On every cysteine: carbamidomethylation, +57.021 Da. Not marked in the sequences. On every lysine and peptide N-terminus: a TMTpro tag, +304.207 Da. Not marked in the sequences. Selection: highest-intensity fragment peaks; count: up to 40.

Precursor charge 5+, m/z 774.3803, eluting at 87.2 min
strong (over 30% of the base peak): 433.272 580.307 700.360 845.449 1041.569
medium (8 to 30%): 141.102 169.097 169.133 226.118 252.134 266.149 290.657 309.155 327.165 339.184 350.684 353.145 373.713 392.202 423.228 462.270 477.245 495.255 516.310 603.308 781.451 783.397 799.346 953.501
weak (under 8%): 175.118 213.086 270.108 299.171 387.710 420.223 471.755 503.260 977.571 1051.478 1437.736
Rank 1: GAM(+15.99)PPAPVPAGTPAPPGPATMM(+15.99)PDGTLGLT(+79.97)PPTTER (confidence 0.45); alternatively GAM(+15.99)PPAPVPAGTPAPPGPATM(+15.99)MPDGTLGLT(+79.97)PPTTER (confidence 0.45)
The doubt is over which residue is modified.
From protein: Non-POU domain-containing octamer-binding protein (NONO, Q15233); Protein positions: 399-434
Peak assignments (first sequence): y6 700.360; b3 580.307; b2 433.272; b6 845.449; b8 1041.569; internal PAGT 327.165; y5 603.308; y6(2+) 350.684; y7-H3PO4 783.397; y9-H3PO4 953.501; internal PA 169.097; internal PPA 266.149; internal PPAPV 462.270; b3-CH4SO 516.310; internal PAG 226.118; internal PA-CO 141.102; internal PPG 252.134; internal PAGTPA 495.255; y7-H3PO4(2+) 392.202; b6-CH4SO 781.451; y1 175.118; internal PD 213.086; internal PDG 270.108; internal PAPPG 420.223; b8-CH4SO 977.571; y9 1051.478

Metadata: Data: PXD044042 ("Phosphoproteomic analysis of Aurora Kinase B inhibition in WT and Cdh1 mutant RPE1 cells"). The sample was prepared from Homo sapiens. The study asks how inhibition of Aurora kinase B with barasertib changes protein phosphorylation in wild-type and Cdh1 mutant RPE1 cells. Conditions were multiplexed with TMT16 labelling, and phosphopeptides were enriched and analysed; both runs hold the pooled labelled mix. Experimental condition: strain: RPE1; material: cells; tmt mix: wild type and Cdh1 mutant, barasertib and untreated. The peptides come from proteins digested with trypsin. Instrument: Orbitrap Eclipse; fragmentation: HCD.